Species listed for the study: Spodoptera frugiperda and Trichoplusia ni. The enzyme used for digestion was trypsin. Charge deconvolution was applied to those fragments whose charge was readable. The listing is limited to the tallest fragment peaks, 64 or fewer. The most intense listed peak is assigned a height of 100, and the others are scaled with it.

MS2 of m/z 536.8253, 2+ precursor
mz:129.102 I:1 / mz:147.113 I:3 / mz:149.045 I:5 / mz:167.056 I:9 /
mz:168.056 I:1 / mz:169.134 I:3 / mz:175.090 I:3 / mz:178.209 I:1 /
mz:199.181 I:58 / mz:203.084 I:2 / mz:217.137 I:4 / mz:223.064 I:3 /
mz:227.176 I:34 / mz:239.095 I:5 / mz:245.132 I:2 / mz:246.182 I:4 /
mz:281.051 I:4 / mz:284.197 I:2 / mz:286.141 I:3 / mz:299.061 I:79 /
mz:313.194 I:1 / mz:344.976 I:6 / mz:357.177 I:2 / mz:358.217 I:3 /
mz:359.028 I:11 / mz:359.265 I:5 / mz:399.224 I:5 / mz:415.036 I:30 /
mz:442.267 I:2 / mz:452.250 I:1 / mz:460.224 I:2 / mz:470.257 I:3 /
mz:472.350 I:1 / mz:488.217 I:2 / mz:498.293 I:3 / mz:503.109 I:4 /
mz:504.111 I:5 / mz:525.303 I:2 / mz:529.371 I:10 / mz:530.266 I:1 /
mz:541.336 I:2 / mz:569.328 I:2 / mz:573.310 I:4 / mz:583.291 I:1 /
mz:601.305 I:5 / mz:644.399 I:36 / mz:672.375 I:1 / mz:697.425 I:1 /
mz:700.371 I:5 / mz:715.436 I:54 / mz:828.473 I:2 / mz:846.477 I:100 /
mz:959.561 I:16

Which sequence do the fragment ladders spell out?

Precursor record: m/z 536.8253 | charge 2+ | neutral mass 1071.636 Da.

y series from the C-terminal end, starting value H2O + H+ (19.018):
y1 147.113: +128.095 = K
y2 246.182: +99.069 = V
y3 359.265: +113.083 = L/I
y4 472.350: +113.085 = L/I
y5 529.371: +57.021 = G
y6 644.399: +115.028 = perhaps D
y7 715.436: +71.037 = A
y8 846.477: +131.041 = M
y9 959.561: +113.084 = L/I
Final y -> MH+: 113.08 = L/I

b fragments, read from the N-terminus, starting with one proton (1.007):
b2 227.176: +226.169 = perhaps L/I + L/I
b3 358.217: +131.041 = M
b? 601.305: +243.088 = a gap, perhaps D + Q, or E + N, or G + W

The steps fix LLMA(115.028 Da)GLLVK, where a mass stands for residues that they leave open. Each L may be isoleucine.

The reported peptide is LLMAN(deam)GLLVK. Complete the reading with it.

N(deam) weighs 115.027, for the gap of 115.028.
Calculated mass 1071.636 Da; observed 1071.636 Da.

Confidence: secure, 99%
Annotation:
ion	m/z
y1-H2O	129.10
y1	147.11
int(MA-CO)	175.09
a2	199.18
int(MA)	203.08
int(LM-CO)	217.14
b2	227.18
int(LM)	245.13
y2	246.18
int(GLL)	284.20
int(N(deam)GL)	286.14
int(AN(deam)GL)	357.18
b3	358.22
y3	359.27
int(N(deam)GLL)	399.22
y4	472.35
y5	529.37
a6	573.31
b6-H2O	583.29
b6	601.31
y6	644.40
y7	715.44
y8	846.48
y9	959.56